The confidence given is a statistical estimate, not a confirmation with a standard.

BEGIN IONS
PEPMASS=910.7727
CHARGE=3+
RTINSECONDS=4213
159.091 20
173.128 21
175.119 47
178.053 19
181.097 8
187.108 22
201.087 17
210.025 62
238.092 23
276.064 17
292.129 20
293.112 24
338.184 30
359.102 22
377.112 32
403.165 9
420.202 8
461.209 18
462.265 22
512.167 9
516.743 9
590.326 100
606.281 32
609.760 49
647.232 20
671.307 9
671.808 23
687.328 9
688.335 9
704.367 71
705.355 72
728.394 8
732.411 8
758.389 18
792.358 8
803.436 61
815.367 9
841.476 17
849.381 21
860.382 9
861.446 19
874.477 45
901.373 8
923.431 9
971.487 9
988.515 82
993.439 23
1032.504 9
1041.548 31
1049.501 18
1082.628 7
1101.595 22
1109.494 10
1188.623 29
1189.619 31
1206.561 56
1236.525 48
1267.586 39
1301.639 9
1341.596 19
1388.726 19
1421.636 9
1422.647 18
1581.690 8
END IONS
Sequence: SLHKYEYQYEAESLNAVNGASSLR via the M+1 peak
Confidence: moderate
Other contenders: none in contention
Ions assigned:
a2	173.128
y1	175.119
b3	338.184
y4	462.265
b8-NH3²⁺	516.743
y6	590.326
b10²⁺	671.307
b10²⁺ iso1	671.808
y7	704.367
b6	758.389
y8	803.436
y9	874.477
y10-NH3	971.487
y10	988.515
b8	1049.501
y11	1101.595
y12	1188.623
y12 iso1	1189.619
b10	1341.596
y14	1388.726

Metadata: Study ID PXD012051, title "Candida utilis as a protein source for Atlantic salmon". The sample is from Salmo salar. Recorded for this sample: material: blood plasma. The digesting enzyme was trypsin. Recorded on Q Exactive.